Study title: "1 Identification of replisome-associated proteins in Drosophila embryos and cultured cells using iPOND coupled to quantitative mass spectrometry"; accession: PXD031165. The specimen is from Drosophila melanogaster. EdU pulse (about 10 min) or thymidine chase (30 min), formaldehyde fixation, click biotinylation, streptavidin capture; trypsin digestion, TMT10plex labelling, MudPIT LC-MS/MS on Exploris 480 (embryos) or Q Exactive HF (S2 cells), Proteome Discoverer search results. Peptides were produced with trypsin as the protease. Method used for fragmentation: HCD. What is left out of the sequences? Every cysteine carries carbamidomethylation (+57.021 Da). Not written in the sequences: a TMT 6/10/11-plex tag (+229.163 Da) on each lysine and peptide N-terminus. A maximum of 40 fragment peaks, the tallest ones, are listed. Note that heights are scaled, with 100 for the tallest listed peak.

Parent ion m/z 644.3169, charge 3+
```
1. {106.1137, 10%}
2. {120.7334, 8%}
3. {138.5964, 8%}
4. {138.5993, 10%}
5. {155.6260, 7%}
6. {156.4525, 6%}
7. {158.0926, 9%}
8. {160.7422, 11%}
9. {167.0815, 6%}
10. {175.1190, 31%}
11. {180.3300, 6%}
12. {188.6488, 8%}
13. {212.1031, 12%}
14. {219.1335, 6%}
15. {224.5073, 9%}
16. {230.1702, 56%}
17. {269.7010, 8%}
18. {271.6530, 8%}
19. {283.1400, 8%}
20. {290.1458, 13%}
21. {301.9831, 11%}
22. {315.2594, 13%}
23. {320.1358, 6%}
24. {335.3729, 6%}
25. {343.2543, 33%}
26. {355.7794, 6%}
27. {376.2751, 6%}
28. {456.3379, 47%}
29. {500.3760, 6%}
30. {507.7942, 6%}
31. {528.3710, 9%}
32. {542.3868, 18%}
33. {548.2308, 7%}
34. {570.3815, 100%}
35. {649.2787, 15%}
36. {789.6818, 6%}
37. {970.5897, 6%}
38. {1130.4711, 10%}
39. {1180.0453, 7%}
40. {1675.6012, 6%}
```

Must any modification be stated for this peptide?
Yes, the following: oxidation on M9.

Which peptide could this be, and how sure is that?
LLNPAPNAM(ox)DTEEDR
Conf.: very high

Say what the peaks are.
158.0926 → y1-NH3
175.1190 → y1
212.1031 → int NP
230.1702 → cleaved tag
283.1400 → int NPA
290.1458 → y2
315.2594 → a1
343.2543 → b1
456.3379 → b2
542.3868 → a3
548.2308 → y4
570.3815 → b3
649.2787 → y5

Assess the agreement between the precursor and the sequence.
From the calculated m/z, 644.3174, an error of -0.8 ppm follows.

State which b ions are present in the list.
b1, b2 and b3.

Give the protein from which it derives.
Ubiquitin carboxyl-terminal hydrolase (Uch-L5, Q9XZ61), residues 237 to 251.